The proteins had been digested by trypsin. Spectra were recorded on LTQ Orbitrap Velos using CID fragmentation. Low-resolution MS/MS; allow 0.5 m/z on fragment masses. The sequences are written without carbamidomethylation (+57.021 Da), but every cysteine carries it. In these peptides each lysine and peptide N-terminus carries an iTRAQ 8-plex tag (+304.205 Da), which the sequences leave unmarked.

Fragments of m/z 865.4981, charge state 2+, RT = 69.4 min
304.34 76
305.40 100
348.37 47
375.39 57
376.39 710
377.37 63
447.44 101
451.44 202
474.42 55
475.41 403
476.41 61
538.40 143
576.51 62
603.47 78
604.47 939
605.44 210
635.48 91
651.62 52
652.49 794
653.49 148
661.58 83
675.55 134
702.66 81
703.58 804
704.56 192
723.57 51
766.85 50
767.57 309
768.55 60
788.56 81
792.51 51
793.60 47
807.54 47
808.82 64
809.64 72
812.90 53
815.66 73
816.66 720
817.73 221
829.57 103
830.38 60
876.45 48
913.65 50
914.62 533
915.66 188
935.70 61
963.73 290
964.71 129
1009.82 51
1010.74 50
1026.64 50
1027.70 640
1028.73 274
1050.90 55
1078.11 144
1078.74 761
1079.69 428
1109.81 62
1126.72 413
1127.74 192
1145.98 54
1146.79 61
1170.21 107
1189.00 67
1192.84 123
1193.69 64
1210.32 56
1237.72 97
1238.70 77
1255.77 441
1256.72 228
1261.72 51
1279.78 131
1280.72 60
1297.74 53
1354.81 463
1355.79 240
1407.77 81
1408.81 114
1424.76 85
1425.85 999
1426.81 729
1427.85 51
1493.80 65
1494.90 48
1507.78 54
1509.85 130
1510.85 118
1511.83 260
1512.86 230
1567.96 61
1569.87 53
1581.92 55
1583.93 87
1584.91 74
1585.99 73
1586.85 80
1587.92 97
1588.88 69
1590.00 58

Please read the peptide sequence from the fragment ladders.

Neutral mass 1728.982 Da (precursor m/z 865.4981, 2+).

Series: y; read from: C-terminus; start: water plus a proton (19.018):
y1 451.44: +432.42 = K(+304.21)
y2 538.40: +86.96 = S
y3 652.49: +114.09 = N
y4 767.57: +115.08 = D
y5 914.62: +147.05 = F
y6 1027.70: +113.08 = L/I
y7 1126.72: +99.02 = V
y8 1255.77: +129.05 = E
y9 1354.81: +99.04 = V
The last y ion falls 375.18 short of MH+, which corresponds to A with the terminal +304.21

b series, N-terminal residue first, counted from a proton (1.007):
b1 376.39: +375.38 = A with the terminal +304.21
b2 475.41: +99.02 = V
b3 604.47: +129.06 = E
b4 703.58: +99.11 = V
b5 816.66: +113.08 = L/I
b6 963.73: +147.07 = F
b7 1078.74: +115.01 = D
b8 1192.84: +114.10 = N
b9 1279.78: +86.94 = S
Remaining mass between the last b ion and MH+ - H2O: 432.20 = K(+304.21)

For the matched peptide, AVEVLFDNSK, the calculated mass is 1728.987 Da. The ladders do not distinguish L from I.

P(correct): 99%
Peak labels:
mz,ion
348.37,a1+
376.39,b1+
377.37,b1+ iso1
447.44,a2+
451.44,y1+
475.41,b2+
476.41,b2+ iso1
538.40,y2+
576.51,a3+
604.47,b3+
605.44,b3+ iso1
635.48,y3-NH3+
652.49,y3+
653.49,y3+ iso1
675.55,a4+
703.58,b4+
704.56,b4+ iso1
767.57,y4+
768.55,y4+ iso1
816.66,b5+
817.73,b5+ iso1
914.62,y5+
915.66,y5+ iso1
935.70,a6+
963.73,b6+
964.71,b6+ iso1
1009.82,y6-H2O+
1027.70,y6+
1028.73,y6+ iso1
1078.74,b7+
1079.69,b7+ iso1
1109.81,y7-NH3+
1126.72,y7+
1127.74,y7+ iso1
1192.84,b8+
1193.69,b8+ iso1
1237.72,y8-H2O+
1255.77,y8+
1256.72,y8+ iso1
1261.72,b9-H2O+
1279.78,b9+
1280.72,b9+ iso1
1354.81,y9+
1355.79,y9+ iso1